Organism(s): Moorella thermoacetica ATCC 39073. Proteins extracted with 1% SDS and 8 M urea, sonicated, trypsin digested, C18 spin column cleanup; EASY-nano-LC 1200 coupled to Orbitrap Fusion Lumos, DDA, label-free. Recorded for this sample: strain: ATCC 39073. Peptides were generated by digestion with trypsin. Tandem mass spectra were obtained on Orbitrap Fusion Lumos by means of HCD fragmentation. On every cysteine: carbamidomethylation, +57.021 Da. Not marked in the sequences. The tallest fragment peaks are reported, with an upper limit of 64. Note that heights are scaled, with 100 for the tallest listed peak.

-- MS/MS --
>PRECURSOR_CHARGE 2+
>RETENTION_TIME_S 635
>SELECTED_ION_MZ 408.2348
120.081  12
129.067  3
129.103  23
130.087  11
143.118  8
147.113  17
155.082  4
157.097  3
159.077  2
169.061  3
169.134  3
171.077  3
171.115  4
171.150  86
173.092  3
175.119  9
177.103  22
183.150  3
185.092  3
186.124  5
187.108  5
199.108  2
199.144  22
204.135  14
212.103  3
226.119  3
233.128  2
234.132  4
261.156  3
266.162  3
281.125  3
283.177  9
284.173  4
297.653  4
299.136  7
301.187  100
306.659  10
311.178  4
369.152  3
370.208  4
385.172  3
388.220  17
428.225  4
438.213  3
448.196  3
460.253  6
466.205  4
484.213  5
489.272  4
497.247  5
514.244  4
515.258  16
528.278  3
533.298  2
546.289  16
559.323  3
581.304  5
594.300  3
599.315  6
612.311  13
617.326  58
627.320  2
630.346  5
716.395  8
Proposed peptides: {"VVAGTSPGK": "very strong"}
PTMs: none | Molecular formula: C35H62N10O12 | Mass error: +0.2 ppm | Explained intensity: 68% | Backbone bonds with an ion: 8 of 8 | Order not fixed by the main ion series: none
Peak labels: 129.067: internal AG | 129.103: y(1)-H2O | 130.087: y(1)-NH3 | 143.118: internal VA-CO | 147.113: y(1) | 155.082: internal PG | 157.097: internal SP-CO | 159.077: internal GT | 171.115: internal VA | 171.150: a(2) | 185.092: internal SP | 186.124: y(2)-H2O | 187.108: y(2)-NH3 | 199.144: b(2) | 204.135: y(2) | 283.177: y(3)-H2O | 301.187: y(3) | 370.208: y(4)-H2O | 388.220: y(4) | 489.272: y(5) | 528.278: y(6)-H2O | 546.289: y(6) | 599.315: y(7)-H2O | 617.326: y(7) | 716.395: y(8)